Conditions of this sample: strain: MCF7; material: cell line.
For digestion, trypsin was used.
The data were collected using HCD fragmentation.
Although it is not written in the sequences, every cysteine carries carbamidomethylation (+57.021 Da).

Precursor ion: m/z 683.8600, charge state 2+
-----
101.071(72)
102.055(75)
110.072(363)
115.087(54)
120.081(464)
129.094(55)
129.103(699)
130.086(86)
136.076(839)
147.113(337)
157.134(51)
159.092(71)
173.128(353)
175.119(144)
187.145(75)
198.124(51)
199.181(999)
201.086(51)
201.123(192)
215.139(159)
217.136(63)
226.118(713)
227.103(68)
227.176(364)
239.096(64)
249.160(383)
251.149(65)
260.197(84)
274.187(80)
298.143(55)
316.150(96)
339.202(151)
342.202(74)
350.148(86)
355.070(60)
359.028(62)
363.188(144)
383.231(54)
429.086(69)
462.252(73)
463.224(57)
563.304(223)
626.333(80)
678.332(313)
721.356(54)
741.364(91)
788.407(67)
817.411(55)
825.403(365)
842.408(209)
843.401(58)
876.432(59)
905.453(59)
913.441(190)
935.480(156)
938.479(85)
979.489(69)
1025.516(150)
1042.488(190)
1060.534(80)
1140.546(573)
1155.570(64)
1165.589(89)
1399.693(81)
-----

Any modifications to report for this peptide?
Yes (deamidation on N7).

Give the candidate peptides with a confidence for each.
  IIDSLFN[+0.9840]TVTDK, probability 99%

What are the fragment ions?
120.081,immonium F
129.103,y1-H2O
130.086,y1-NH3
147.113,y1
199.181,a2
227.176,b2
298.143,int(IDS-H2O)
316.150,int(IDS)
342.202,b3
363.188,y3
462.252,y4
563.304,y5
678.332,y6
825.403,y7
905.453,b8
938.479,y8
1025.516,y9
1140.546,y10
Looks chimeric with: IYPQIPDHLKEPFLEATDNSHLR, 4+, precursor 684.11. Ions: y1 175.119, y5 626.333, y6 741.364, y7 842.408, y9 1042.488, y10 1155.570, y12 1399.693